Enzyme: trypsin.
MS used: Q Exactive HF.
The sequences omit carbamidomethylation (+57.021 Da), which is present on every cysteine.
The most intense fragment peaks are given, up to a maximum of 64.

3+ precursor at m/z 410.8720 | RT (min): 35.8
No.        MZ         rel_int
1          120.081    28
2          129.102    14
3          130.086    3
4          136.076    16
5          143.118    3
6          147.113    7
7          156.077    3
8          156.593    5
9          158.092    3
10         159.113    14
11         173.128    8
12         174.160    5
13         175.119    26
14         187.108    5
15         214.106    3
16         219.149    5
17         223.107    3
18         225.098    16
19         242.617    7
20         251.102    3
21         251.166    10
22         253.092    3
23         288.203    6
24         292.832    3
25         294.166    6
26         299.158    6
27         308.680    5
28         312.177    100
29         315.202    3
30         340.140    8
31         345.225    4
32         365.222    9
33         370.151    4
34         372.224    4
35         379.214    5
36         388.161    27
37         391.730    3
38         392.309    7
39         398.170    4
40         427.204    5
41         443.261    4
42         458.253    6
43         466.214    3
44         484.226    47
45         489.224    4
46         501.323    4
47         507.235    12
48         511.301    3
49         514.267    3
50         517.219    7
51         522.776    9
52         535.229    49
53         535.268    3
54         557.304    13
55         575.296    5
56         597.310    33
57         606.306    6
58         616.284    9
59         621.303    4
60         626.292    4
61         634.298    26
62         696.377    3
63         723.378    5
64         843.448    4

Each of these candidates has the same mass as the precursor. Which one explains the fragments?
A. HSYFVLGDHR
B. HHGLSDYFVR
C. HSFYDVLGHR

Option A. Counting the matched b and y ions gives 15 for A, 1 for B and 6 for C.

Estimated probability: 99%
Assigned peaks: 120.081 Imm-F, 136.076 Imm-Y, 156.593 y2++, 158.092 y1-NH3, 175.119 y1, 214.106 y3++, 223.107 int SY-CO, 225.098 b2, 242.617 y4++, 251.102 int SY, 253.092 int DH, 294.166 y2-H2O, 299.158 y5++, 312.177 y2, 370.151 b3-H2O, 388.161 b3, 398.170 int SYF, 427.204 y3, 466.214 y4-H2O, 484.226 y4, 507.235 a4, 517.219 b4-H2O, 535.229 b4, 597.310 y5, 606.306 a5, 616.284 b5-H2O, 634.298 b5, 696.377 y6, 843.448 y7